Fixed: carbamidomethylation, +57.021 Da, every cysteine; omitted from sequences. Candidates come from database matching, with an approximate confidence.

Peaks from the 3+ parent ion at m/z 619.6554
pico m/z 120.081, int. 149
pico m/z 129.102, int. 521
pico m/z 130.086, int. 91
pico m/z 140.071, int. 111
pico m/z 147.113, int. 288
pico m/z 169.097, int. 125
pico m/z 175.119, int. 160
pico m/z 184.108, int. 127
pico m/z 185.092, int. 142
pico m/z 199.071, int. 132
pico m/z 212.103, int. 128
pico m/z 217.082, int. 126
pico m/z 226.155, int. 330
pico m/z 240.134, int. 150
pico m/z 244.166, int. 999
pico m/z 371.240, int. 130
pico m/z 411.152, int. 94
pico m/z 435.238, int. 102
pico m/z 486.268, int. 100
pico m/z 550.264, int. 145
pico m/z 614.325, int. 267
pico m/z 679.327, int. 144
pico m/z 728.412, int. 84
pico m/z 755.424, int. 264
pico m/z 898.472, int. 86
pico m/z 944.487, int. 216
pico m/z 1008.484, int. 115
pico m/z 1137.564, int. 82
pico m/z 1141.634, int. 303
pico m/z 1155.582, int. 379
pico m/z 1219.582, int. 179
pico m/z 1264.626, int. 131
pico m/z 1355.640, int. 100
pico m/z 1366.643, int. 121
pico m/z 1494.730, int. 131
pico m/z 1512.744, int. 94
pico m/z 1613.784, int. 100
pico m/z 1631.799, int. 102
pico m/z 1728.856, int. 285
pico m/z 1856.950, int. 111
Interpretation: KPQDNLRPEGEFTTPK
Estimated probability: 90%
Modifications: none | Monoisotopic mass: 1855.9428 Da | Share of listed intensity explained: 46% | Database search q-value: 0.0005 | Precursor neutral mass: 1855.944 Da | Stretches of unproven order: Q3-E11, F12-T13
Ion assignments:
147.113 → y1
244.166 → y2
1631.799 → y14
1728.856 → y15
226.155 → b2
1264.626 → b11
1512.744 → b13
1613.784 → b14
129.102 → y1-H2O
130.086 → y1-NH3
169.097 → b3-NH3^2+
1494.730 → b13-H2O
1856.950 → precursor
120.081 → immonium F

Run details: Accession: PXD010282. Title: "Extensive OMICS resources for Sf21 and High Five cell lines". Species in the dataset: Spodoptera frugiperda and Trichoplusia ni. Recorded for this sample: strain: Sf21; material: cells; extract: tryptic peptides, high pH reversed-phase prefractionated; method: MaxQuant Andromeda peak list, HCD FTMS. Digest: trypsin. Fragment m/z values are singly charged equivalents where a charge could be assigned, and as recorded otherwise.